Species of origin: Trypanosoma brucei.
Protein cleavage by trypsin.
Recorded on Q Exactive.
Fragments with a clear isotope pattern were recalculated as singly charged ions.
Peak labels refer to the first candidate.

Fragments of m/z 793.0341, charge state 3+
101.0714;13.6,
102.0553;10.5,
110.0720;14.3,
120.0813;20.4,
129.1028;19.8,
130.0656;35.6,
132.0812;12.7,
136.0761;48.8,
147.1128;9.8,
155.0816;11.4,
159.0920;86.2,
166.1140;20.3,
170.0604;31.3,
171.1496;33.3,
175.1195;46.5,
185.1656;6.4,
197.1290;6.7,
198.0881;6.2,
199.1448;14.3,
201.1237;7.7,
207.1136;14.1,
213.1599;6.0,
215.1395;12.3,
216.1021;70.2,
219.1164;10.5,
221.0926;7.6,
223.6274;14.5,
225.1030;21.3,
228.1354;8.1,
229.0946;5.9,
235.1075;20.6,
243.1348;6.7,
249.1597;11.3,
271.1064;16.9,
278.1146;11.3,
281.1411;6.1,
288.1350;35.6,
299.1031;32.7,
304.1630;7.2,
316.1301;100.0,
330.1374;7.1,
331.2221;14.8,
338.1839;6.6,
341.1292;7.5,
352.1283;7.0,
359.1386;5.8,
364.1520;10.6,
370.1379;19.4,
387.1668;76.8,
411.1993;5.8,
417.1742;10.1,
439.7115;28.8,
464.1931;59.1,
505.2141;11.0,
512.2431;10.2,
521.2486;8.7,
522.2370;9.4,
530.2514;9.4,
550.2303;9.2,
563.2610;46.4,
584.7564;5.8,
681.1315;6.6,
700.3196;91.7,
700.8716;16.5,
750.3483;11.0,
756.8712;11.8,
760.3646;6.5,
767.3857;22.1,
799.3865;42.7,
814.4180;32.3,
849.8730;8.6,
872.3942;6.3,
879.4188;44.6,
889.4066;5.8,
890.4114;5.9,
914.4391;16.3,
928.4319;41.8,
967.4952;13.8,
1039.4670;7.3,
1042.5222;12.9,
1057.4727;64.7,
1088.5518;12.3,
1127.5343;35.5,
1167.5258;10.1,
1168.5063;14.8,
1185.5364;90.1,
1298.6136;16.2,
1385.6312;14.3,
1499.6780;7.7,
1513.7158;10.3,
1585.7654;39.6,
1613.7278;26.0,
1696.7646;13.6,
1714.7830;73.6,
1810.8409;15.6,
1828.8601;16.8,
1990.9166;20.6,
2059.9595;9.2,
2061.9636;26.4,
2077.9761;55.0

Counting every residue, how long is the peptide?
Its length is 19 residues.

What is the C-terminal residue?
R (arginine).

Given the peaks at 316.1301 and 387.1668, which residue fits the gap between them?
The spacing comes out at 71.0367. That corresponds to alanine (A), residue mass 71.0371.

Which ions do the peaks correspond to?
immonium Q = 101.0714 | immonium E = 102.0553 | immonium H = 110.0720 | immonium Y = 136.0761 | immonium W = 159.0920 | y1 = 175.1195 | internal IT-H2O = 197.1290 | internal SI = 201.1237 | internal AY-CO = 207.1136 | internal IT = 215.1395 | internal NN = 229.0946 | internal AY = 235.1075 | a2 = 288.1350 | y2 = 304.1630 | b2 = 316.1301 | internal EAY = 364.1520 | b3 = 387.1668 | internal TNNS = 417.1742 | y3 = 464.1931 | a4 = 522.2370 | b4 = 550.2303 | y4 = 563.2610 | y9-NH3++ = 584.7564 | y5 = 700.3196 | y12++ = 750.3483 | y6 = 799.3865 | y15++ = 914.4391 | y7 = 928.4319 | y8-H2O = 1039.4670 | y8 = 1057.4727 | y9-H2O = 1167.5258 | y9-NH3 = 1168.5063 | y9 = 1185.5364 | y10 = 1298.6136 | y11 = 1385.6312 | y12 = 1499.6780 | y13 = 1613.7278 | y14-H2O = 1696.7646 | y14 = 1714.7830 | y15-NH3 = 1810.8409 | y16 = 1990.9166 | y17 = 2061.9636

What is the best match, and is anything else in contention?
WEAYITNNSIQEEVHVC[Carbamidomethyl]ER
Conf.: near certain

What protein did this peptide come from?
JAB1/MPN/MOV34 metalloenzyme domain-containing protein (Tb03.30P12.280, Q57ZE3), residues 112 to 130.

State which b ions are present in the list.
b2, b3 and b4.

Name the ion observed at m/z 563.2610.
m/z 563.2610 represents y4, namely the last 4 residues (VCER), charge 1+.

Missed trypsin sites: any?
No.